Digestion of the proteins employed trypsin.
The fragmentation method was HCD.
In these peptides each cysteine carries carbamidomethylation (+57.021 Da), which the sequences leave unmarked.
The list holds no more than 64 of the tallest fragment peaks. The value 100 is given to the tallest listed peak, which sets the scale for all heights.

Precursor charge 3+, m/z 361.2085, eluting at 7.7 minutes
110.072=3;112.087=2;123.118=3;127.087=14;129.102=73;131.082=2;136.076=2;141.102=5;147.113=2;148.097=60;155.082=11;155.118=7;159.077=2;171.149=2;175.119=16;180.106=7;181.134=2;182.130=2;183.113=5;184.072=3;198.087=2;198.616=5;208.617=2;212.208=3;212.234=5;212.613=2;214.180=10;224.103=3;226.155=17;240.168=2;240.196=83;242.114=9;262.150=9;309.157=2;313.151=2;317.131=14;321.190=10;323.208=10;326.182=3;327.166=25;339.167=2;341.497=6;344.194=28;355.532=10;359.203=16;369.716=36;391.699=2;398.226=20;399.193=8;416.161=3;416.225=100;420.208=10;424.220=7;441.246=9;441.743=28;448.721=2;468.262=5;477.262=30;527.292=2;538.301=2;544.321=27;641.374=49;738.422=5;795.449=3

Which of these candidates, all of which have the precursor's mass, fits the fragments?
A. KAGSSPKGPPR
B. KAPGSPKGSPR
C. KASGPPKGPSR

C (KASGPPKGPSR). b and y ions matched: 6 for A, 12 for B and 18 for C.

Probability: 0.99
Explained peaks:
175.119	y1 +R
262.150	y2 +S
359.203	y3 +P
180.106	y3 2+
416.225	y4 +G
208.617	y4 2+
544.321	y5 +K
641.374	y6 +P
321.190	y6 2+
738.422	y7 +P
369.716	y7 2+
795.449	y8 +G
398.226	y8 2+
441.743	y9 2+ +S
477.262	y10 2+ +A
344.194	b4
441.246	b5 +P
538.301	b6 +P
527.292	y5-NH3
468.262	y10-H2O 2+
182.130	b2-H2O
183.113	b2-NH3
326.182	b4-H2O
327.166	b4-NH3
424.220	b5-NH3
212.613	b5-NH3 2+
355.532	precursor-NH3 3+
127.087	int. GP-CO
131.082	int. AS-CO
155.082	int. GP
159.077	int. AS
224.103	int. SGP-H2O
226.155	int. PK
242.114	int. SGP
313.151	int. ASGP
323.208	int. PPK
339.167	int. SGPP
112.087	immonium R-NH3